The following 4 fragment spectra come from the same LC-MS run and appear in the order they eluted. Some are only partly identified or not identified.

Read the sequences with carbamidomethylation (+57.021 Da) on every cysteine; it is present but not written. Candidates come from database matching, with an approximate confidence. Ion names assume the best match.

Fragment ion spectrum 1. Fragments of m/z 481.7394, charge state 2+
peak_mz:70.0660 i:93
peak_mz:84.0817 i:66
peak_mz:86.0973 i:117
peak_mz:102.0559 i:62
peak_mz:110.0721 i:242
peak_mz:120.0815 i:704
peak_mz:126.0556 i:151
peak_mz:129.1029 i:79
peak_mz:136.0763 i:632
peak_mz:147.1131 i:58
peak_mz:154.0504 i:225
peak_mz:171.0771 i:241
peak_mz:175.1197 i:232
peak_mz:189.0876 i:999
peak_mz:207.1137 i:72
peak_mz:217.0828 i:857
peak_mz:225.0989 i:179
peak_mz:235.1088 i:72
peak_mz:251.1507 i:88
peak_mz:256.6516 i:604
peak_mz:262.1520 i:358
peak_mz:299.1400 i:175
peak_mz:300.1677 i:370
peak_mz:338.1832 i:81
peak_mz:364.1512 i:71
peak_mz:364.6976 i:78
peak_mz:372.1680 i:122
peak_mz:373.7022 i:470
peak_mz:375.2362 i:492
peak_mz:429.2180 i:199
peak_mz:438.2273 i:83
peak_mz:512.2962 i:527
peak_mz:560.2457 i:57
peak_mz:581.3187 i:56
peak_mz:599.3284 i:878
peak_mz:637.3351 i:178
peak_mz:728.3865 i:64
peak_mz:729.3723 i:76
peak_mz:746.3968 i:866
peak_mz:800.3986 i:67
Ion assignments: none made
Rank 1: unknown

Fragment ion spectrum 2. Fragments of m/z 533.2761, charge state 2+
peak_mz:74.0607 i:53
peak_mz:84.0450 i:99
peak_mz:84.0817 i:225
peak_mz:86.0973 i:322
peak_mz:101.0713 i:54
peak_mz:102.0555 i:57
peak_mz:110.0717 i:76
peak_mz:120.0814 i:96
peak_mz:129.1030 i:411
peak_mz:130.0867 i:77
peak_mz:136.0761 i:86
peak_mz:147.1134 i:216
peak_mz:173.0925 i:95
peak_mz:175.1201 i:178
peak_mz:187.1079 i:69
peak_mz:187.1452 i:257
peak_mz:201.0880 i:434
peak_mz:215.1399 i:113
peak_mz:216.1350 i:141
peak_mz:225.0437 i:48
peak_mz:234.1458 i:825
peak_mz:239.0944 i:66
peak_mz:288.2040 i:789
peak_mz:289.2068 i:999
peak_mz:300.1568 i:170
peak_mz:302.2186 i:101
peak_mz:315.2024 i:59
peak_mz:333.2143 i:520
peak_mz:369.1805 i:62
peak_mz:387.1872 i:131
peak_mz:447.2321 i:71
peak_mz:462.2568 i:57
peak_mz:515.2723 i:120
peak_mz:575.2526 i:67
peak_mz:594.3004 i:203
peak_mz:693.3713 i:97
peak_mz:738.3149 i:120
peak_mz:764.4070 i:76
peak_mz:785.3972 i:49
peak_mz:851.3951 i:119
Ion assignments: none made
Rank 1: no peptide assigned

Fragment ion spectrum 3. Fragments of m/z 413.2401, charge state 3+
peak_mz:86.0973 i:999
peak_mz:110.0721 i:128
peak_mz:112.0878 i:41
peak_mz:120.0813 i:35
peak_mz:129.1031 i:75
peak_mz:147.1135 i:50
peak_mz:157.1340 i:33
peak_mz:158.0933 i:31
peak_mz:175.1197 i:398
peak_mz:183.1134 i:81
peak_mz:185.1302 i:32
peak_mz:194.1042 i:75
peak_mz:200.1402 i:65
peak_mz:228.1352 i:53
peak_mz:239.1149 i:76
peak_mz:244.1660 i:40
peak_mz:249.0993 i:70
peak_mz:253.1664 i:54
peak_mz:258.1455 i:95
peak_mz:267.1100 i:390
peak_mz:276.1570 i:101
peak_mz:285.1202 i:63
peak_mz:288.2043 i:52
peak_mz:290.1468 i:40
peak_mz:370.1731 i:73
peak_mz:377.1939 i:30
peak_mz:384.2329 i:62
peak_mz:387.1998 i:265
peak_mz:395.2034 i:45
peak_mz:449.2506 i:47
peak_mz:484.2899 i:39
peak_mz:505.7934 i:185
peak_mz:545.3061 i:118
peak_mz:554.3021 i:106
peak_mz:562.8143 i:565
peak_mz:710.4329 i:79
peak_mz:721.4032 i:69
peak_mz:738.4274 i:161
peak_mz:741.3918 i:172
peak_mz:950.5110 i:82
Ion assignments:
86.0973	immonium L/I
110.0721	immonium H
112.0878	immonium R-NH3
120.0813	immonium F
158.0933	y1-NH3
175.1197	y1
200.1402	a2
228.1352	b2
239.1149	int. HE-CO
249.0993	int. HE-H2O
267.1100	int. HE
288.2043	y2
449.2506	y7 2+
505.7934	y8 2+
554.3021	y4
562.8143	y9 2+
950.5110	b8
Rank 1: INIFVPHEIR (moderate, 70%)

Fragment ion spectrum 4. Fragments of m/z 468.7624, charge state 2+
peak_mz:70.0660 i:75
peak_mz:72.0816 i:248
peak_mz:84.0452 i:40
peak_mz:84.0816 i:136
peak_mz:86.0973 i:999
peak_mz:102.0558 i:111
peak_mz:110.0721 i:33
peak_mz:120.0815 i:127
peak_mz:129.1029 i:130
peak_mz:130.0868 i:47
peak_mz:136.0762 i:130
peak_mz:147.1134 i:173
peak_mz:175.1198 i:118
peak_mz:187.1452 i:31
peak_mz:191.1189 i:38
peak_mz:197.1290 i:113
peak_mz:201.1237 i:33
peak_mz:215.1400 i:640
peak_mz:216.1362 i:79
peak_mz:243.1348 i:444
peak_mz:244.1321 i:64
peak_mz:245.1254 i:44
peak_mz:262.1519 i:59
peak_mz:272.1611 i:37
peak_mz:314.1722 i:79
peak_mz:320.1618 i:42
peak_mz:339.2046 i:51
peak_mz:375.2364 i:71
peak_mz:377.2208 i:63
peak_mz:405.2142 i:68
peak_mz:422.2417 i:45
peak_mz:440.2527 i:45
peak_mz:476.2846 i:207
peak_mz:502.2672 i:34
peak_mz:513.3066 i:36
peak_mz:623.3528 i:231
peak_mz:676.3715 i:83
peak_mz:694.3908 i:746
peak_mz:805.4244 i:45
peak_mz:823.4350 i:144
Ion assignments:
84.0452	immonium E-H2O
86.0973	immonium L/I
102.0558	immonium E
120.0815	immonium F
175.1198	y1
201.1237	int. LS
215.1400	a2
243.1348	b2
245.1254	y2-NH3
262.1519	y2
314.1722	b3
320.1618	int. AFT
375.2364	y3
476.2846	y4
623.3528	y5
694.3908	y6
805.4244	y7-H2O
823.4350	y7
Rank 1: LEAFTLSR (very high, 99%)

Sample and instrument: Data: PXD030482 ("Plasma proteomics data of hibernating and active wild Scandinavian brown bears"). organism=Ursus arctos arctos. Proteolysis: trypsin. Spectra were acquired by HCD fragmentation; the instrument was Q Exactive HF.